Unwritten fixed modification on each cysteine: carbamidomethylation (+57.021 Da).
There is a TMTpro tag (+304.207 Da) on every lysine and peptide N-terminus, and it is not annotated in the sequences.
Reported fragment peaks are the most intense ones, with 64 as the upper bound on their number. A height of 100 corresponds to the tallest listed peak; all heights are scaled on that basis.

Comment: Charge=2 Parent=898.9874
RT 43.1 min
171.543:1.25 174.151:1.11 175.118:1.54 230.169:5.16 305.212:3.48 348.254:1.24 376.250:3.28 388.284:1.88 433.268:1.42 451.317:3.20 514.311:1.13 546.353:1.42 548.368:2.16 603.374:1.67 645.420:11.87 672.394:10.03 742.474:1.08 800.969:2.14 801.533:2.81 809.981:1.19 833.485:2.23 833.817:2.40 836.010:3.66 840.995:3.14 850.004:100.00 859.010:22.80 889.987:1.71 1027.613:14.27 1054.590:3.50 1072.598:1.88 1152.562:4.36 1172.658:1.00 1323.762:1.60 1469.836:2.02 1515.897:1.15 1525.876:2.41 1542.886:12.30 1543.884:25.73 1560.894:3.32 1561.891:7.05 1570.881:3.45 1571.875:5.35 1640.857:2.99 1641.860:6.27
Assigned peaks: 451.317 [y1 +K], 548.368 [y2 +P], 645.420 [y3 +P], 1027.613 [y6 +PER], 514.311 [y6^2+], 376.250 [b1 +A], 433.268 [b2 +G], 546.353 [b3 +L], 603.374 [b4 +G], 1152.562 [b8], 1323.762 [y10-H3PO4], 672.394 [b5-H3PO4], 1054.590 [b8-H3PO4], 348.254 [a1], 850.004 [parent-H3PO4^2+], 889.987 [parent-H2O^2+], 305.212 [tag ion]
Best candidate: AGLGS(+79.97)PERPPK
Confidence in the match: confident, 99%
Mods: phosphorylation on S5 | Elemental formula: C64[13C]14H132N17[15N]4O24P | Calculated monoisotopic mass: 1795.9843 Da | Precursor mass error: -13.4 ppm | Intensity explained: 57% | Protein: Coiled-coil domain-containing protein 86 (CCDC86, Q9H6F5) | Protein positions: 54-64 | Taxon: Homo sapiens | Stretches of unproven order: P6-R8

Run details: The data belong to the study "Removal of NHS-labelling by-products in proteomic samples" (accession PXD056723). The study's record names Homo sapiens and Bos taurus. Recorded for this sample: strain: Expi293; material: cell line tryptic peptides; treatment: pooled quench conditions; extract: phosphopeptide enriched (Zr IMAC); pooled channels: Tris, hydroxylamine, methylamine quench. Digestion: trypsin. Precursors were fragmented using HCD; instrument: Orbitrap Ascend.